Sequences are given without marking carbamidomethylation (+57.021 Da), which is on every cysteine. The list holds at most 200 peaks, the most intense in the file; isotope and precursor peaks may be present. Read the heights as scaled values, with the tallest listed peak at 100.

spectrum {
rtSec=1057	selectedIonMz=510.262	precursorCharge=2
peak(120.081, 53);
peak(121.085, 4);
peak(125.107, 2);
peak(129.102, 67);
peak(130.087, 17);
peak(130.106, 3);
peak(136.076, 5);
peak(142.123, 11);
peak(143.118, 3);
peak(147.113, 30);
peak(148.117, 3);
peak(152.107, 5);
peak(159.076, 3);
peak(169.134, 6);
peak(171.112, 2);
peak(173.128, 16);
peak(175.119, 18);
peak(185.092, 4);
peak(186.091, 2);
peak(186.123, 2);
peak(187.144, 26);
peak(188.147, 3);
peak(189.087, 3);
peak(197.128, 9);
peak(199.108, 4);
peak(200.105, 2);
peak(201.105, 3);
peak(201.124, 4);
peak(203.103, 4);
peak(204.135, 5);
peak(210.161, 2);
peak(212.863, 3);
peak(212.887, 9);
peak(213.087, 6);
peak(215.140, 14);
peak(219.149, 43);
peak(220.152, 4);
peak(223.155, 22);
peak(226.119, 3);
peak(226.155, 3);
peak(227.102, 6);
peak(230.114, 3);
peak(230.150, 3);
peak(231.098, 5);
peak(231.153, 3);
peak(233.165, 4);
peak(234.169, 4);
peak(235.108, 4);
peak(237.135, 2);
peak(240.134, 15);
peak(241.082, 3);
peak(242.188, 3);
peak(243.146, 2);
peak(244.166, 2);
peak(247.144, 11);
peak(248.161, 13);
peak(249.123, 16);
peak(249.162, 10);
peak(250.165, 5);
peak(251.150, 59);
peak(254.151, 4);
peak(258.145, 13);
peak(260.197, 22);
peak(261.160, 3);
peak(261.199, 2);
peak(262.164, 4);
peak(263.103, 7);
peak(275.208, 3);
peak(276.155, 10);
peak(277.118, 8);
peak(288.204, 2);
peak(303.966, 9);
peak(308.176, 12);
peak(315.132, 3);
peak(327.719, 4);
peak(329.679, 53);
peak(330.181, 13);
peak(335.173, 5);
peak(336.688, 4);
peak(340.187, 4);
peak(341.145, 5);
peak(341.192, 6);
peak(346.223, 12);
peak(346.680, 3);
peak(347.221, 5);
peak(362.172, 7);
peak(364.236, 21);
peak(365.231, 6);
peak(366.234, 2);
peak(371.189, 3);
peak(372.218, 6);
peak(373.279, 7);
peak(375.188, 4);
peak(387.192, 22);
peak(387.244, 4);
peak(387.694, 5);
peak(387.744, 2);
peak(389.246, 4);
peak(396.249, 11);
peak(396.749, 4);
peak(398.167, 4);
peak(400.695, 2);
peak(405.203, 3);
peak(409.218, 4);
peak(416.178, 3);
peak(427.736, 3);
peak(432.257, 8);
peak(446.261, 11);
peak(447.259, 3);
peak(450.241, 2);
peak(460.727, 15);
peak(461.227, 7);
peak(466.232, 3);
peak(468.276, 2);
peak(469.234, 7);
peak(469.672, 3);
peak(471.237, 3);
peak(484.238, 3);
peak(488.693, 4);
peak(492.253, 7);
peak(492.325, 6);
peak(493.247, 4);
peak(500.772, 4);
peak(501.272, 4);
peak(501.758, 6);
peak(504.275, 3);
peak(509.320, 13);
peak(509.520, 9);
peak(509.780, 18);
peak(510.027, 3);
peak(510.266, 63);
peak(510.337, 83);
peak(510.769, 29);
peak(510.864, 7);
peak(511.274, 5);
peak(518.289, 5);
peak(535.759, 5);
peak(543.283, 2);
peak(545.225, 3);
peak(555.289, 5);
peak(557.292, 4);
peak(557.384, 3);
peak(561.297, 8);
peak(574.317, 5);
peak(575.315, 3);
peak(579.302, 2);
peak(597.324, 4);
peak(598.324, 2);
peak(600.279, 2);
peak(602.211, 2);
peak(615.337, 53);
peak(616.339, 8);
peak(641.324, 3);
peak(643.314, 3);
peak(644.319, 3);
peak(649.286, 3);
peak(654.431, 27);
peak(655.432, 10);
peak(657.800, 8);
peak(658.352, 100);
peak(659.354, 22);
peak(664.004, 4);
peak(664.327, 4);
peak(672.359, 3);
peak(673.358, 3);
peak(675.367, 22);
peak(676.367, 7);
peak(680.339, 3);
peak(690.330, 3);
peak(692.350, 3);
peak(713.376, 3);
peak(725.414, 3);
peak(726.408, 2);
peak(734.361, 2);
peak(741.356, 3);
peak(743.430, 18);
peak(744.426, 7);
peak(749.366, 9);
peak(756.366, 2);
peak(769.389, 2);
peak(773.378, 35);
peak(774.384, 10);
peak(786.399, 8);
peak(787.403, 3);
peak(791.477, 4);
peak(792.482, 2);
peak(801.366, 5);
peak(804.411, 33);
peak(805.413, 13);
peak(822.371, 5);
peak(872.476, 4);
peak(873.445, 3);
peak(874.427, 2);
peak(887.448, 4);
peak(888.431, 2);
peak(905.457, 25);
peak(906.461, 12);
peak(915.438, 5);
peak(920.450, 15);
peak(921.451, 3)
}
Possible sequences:
1. VFDPEKER, probability 0.99
Modified residues: none
Molecular formula: C45H70N12O15
Theoretical neutral mass: 1018.5084 Da
Matched intensity: 25%
Backbone bonds with an ion: 6 of 7
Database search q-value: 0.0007
Protein's organism: Homo sapiens
Measured neutral mass: 1018.509 Da
Peak assignments: Imm-F 120.081 | Imm-F iso1 121.085 | y1 175.119 | a2 219.149 | a2 iso1 220.152 | b2 247.144 | y5++ 329.679 | y5++ iso1 330.181 | b3 362.172 | y6++ 387.192 | y6++ iso1 387.694 | y3 432.257 | y7++ 460.727 | y7++ iso1 461.227 | internal-PEKE 484.238 | y4-H2O 543.283 | y4 561.297 | y5-NH3 641.324 | y5 658.352 | y5 iso1 659.354 | y6 773.378 | y6 iso1 774.384 | y7 920.450 | y7 iso1 921.451

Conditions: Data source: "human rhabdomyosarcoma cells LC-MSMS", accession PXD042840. Organism: Homo sapiens. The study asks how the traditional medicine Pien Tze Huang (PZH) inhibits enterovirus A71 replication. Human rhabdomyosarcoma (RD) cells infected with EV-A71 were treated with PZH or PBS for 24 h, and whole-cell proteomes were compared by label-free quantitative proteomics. Sample conditions: run type: blank. For digestion, trypsin was used. The peptide ions were fragmented by HCD; the mass spectrometer was Q Exactive HF.